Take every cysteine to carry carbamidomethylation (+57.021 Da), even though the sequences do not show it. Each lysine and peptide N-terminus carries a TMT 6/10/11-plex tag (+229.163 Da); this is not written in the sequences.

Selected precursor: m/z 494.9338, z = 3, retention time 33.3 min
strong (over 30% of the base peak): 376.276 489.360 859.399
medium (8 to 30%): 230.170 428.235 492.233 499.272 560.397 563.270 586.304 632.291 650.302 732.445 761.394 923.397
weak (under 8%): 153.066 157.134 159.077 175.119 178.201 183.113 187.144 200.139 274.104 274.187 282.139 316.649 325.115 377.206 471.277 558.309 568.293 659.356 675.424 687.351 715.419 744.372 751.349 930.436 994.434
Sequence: M[Oxidation]DASTGDAIK
How sure: 0.99
Other possibilities: -
Mods: oxidation on M1
Chemical formula: C56[13C]8H109N13[15N]2O22S
Monoisotopic mass: 1481.7801 Da
Precursor mass error: -0.4 ppm
Share of listed intensity explained: 86%
Bonds covered: 9 of 9
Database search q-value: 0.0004
Source protein: Fermitin family homolog 2 (Fermt2, Q8CIB5)
Position in protein: 596-605
Precursor neutral mass: 1481.780 Da
Order taken from the database: none
Matched peaks: [(376.276, "y1"), (489.360, "y2"), (560.397, "y3"), (675.424, "y4"), (732.445, "y5"), (377.206, "b1"), (492.233, "b2"), (563.270, "b3"), (650.302, "b4"), (751.349, "b5"), (923.397, "b7"), (994.434, "b8"), (715.419, "y5-NH3"), (428.235, "b2-CH4SO"), (499.272, "b3-CH4SO"), (586.304, "b4-CH4SO"), (632.291, "b4-H2O"), (687.351, "b5-CH4SO"), (744.372, "b6-CH4SO"), (859.399, "b7-CH4SO"), (930.436, "b8-CH4SO"), (159.077, "int. AS"), (274.104, "int. DAS"), (230.170, "intact tag")]

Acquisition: The sample under study is from Mus musculus. Experimental condition: run type: fraction series; material: liver; genotype: Hlcs floxed; time: 24 h fasted; tmt mix: eGFP-injected control and iCre-injected Hlcs liver knockout; fraction: 20. The protein sample was treated with trypsin for digestion. Data were collected with HCD fragmentation on Orbitrap Fusion Lumos.